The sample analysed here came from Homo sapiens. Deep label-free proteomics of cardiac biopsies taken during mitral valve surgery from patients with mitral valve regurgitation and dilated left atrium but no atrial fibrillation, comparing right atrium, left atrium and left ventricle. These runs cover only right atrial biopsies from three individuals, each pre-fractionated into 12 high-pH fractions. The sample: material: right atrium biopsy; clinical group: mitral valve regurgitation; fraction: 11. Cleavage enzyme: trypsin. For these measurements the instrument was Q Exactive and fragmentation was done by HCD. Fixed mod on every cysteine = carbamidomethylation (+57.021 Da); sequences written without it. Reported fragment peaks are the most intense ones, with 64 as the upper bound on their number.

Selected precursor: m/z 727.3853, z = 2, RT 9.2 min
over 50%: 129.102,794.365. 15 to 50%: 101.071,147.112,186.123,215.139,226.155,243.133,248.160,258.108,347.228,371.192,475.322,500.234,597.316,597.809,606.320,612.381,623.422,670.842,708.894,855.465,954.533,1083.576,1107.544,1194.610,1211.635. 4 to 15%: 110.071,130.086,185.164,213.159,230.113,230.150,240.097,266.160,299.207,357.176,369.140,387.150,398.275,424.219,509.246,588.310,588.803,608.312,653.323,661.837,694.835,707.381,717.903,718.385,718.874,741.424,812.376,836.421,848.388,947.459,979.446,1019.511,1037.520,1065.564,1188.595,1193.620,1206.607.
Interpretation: LEQEVNEHKVTK
Estimated probability: 99%
Modifications: none | Precursor mass error: -0.8 ppm | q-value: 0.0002 | Protein: Rho-associated protein kinase 1 (ROCK1, Q13464) | Protein positions: 684-695 | Protein's organism: Homo sapiens | Order not shown by the fragments: none
Marked peaks:
147.112: y1
248.160: y2
347.228: y3
475.322: y4
612.381: y5
741.424: y6
855.465: y7
954.533: y8
1083.576: y9
1211.635: y10
606.320: y10(2+)
670.842: y11(2+)
243.133: b2
371.192: b3
500.234: b4
979.446: b8
1107.544: b9
1206.607: b10
129.102: y1-H2O
130.086: y1-NH3
230.150: y2-H2O
1065.564: y9-H2O
1193.620: y10-H2O
1194.610: y10-NH3
597.316: y10-H2O(2+)
597.809: y10-NH3(2+)
661.837: y11-H2O(2+)
1188.595: b10-H2O
215.139: a2
718.385: precursor-H2O(2+)
718.874: precursor-NH3(2+)
230.113: int(EQ-CO)
240.097: int(EQ-H2O)
258.108: int(EQ)
266.160: int(HK)
357.176: int(QEV)
369.140: int(EQE-H2O)
387.150: int(EQE)
509.246: int(NEHK)
101.071: Imm-Q
110.071: Imm-H